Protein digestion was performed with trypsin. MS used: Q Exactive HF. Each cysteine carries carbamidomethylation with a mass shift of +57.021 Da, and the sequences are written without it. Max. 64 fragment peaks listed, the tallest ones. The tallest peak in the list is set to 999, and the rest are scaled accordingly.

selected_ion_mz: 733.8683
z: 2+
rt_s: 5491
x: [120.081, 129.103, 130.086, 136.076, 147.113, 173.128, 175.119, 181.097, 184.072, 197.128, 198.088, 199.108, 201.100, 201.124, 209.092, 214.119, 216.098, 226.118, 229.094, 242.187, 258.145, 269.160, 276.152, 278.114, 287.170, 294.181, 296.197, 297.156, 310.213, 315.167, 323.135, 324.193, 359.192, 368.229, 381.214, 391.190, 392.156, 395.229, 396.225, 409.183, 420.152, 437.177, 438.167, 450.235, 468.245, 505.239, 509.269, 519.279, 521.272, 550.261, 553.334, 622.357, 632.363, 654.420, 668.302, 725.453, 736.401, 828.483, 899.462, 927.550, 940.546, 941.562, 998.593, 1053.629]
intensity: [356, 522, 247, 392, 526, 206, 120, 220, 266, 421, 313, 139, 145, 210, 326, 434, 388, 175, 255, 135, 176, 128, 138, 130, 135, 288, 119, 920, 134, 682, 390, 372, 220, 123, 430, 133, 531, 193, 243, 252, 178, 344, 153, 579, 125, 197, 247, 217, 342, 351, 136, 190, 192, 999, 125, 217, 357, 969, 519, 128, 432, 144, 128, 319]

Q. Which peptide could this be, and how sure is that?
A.
- EPNNLYNLNTFK (0.99)

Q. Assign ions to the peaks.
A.
immonium F: 120.081
y1-H2O: 129.103
y1-NH3: 130.086
immonium Y: 136.076
y1: 147.113
a2: 199.108
b2-H2O: 209.092
y2: 294.181
b3-H2O: 323.135
y3: 395.229
b4-H2O: 437.177
b4-NH3: 438.167
y7++: 450.235
int(NNLY): 505.239
y4: 509.269
b5-H2O: 550.261
y5: 622.357
y6: 736.401
y7: 899.462